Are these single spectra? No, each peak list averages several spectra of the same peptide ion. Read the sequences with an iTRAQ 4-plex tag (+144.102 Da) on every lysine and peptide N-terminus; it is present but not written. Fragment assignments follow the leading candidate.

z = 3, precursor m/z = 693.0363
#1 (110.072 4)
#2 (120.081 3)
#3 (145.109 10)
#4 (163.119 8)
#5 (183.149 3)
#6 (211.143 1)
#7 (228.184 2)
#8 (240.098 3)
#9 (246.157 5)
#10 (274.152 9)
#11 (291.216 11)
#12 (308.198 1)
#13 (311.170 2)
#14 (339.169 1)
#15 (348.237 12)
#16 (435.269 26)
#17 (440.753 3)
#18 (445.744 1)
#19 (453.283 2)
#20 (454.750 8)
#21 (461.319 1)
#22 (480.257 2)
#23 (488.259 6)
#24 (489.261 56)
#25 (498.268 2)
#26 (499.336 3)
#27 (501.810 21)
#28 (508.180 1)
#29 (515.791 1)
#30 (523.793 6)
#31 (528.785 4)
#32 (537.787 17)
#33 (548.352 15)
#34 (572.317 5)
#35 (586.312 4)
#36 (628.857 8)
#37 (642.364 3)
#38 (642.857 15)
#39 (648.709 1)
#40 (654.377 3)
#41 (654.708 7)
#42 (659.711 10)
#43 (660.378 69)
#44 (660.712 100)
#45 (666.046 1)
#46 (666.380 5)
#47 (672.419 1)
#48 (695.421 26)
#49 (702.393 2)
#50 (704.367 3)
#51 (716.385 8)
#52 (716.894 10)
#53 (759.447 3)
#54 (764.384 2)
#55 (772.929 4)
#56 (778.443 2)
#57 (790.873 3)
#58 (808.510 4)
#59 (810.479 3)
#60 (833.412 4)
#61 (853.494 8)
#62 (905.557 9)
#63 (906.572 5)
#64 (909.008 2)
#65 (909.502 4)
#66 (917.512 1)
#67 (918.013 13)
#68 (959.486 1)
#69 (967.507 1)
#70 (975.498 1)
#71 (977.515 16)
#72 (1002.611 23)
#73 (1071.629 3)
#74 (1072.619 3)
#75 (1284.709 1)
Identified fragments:
y1	291.216
y2	348.237
y3	435.269
y4	548.352
y5	695.421
y6	808.510
y7	905.557
y7++	453.283
y8	1002.611
y8++	501.810
b1	274.152
b6++	454.750
y9-H3PO4	1071.629
y10-H3PO4++	672.419
y12-H3PO4++	759.447
y14-H3PO4++	853.494
b6-H2O++	445.744
b7-H3PO4	977.515
b7-H3PO4++	489.261
b8-H3PO4++	537.787
b9-H3PO4++	586.312
b10-H3PO4	1284.709
b10-H3PO4++	642.857
b11-H3PO4++	716.385
b12-H3PO4++	772.929
a1	246.157
p-H3PO4+++	660.378
int(PI-CO)	183.149
int(PI)	211.143
int(PPI)	308.198
imm. F	120.081
tag ion	145.109
p-H3PO4+++ isotope	660.712
b11-H3PO4++ isotope	716.894
y7 isotope	906.572
y9-H3PO4 isotope	1072.619
Sequence: ESTSSKS(ph)PPIFLSGK
Confidence: 0.95
Calculated mass: 2076.0870 Da | Matched intensity: 79% | Bonds covered: 10 of 14

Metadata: The sample under study is from Mus musculus. Fragmentation | HCD.